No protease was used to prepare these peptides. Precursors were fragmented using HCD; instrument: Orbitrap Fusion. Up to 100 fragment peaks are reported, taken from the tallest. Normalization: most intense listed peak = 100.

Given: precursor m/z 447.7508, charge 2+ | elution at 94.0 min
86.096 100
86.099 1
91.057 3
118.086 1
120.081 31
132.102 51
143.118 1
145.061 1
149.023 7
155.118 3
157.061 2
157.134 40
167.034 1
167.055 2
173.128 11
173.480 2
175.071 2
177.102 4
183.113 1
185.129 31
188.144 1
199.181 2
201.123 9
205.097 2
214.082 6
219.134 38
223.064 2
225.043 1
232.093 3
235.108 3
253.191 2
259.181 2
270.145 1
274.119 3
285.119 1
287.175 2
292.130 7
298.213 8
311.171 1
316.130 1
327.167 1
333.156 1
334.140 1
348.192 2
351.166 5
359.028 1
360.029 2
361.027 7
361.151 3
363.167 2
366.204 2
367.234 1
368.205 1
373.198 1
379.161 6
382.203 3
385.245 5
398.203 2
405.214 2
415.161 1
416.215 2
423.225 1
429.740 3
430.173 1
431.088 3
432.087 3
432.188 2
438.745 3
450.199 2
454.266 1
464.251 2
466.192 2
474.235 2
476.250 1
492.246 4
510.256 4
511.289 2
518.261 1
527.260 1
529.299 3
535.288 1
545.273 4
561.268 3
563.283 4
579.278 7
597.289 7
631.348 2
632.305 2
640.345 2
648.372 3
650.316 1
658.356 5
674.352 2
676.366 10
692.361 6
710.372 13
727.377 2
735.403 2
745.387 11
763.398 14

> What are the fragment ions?
| m/z | ion |
|---|---|
| 86.096 | L/I immonium |
| 132.102 | y1 |
| 157.134 | a2 |
| 219.134 | y2 |
| 120.081 | F immonium |
| 185.129 | b2 |
| 763.398 | b8 |
| 710.372 | y7 |
| 745.387 | b8-H2O |
| 676.366 | b7 |
| 201.123 | y2-H2O |
| 298.213 | b3 |
| 597.289 | y6 |
| 292.130 | int SGF |
| 579.278 | y6-H2O |
| 692.361 | y7-H2O |
| 379.161 | int SSGF |
| 214.082 | int SSG-H2O |
| 385.245 | b4 |
| 658.356 | b7-H2O |
| 510.256 | y5 |
| 177.102 | int GF-CO |
| 492.246 | y5-H2O |
| 529.299 | b6 |
| 235.108 | int FS |
| 648.372 | a7 |
| 232.093 | int SSG |
| 274.119 | int SGF-H2O |
| 438.745 | p-H2O^2 |
| 405.214 | y4-H2O |
| 366.204 | y3 |
| 157.061 | int SS-H2O |
| 205.097 | int GF |
| 348.192 | y3-H2O |
| 735.403 | a8 |
| 511.289 | b6-H2O |
| 175.071 | int SS |
| 367.234 | b4-H2O |
| 423.225 | y4 |
| 454.266 | b5-H2O |
| 145.061 | int SG |

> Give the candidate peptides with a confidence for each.
ALLSSGFSL
Assignment confidence: firm

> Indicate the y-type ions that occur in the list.
y1, y2, y3, y4, y5, y6 and y7.

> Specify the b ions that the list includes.
b2, b3, b4, b6, b7 and b8.